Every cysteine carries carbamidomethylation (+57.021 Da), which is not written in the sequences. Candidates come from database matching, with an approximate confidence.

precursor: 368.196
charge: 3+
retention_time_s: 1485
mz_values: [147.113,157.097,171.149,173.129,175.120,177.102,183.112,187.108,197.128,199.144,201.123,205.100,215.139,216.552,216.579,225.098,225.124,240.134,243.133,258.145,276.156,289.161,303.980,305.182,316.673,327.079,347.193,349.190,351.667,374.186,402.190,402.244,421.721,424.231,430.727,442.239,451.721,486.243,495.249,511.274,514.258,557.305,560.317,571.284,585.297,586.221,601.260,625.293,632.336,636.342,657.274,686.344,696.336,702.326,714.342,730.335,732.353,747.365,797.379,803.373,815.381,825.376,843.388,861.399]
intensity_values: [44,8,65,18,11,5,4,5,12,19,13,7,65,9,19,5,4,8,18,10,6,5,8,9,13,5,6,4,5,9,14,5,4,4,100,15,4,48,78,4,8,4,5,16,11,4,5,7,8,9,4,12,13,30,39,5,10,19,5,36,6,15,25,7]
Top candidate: LEIDREAEK [99%]
Mods: none; Formula: C46H79N13O18; Calculated monoisotopic mass: 1101.5666 Da; Share of listed intensity explained: 44%; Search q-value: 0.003; From protein: Leucine-rich repeat-containing protein 59 (LRRC59, Q5E9X4); Neutral mass: 1101.566 Da
Fragment annotation: 430.73 y7(2+) | 495.25 y8(2+) | 215.14 a2 | 486.24 y8-18(2+) | 147.11 y1 | 747.37 y6 | 243.13 b2 | 316.67 y5(2+) | 258.15 y2-18 | 374.19 y6(2+) | 632.34 y5 | 347.19 y3 | 276.16 y2 | 730.34 y6-17 | 421.72 y7-18(2+) | 225.12 b2-18
Looks chimeric with: VVVTMEHSAK/3 at m/z 367.53, with 199.14 b2 | 305.18 y3 | 442.24 y4 | 571.28 y5 | 702.33 y6 | 803.37 y7

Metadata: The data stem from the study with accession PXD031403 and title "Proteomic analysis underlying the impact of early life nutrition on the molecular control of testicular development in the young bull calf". The sample derives from Bos taurus. Digestion enzyme: trypsin. Fragmentation: HCD; instrument: Q Exactive.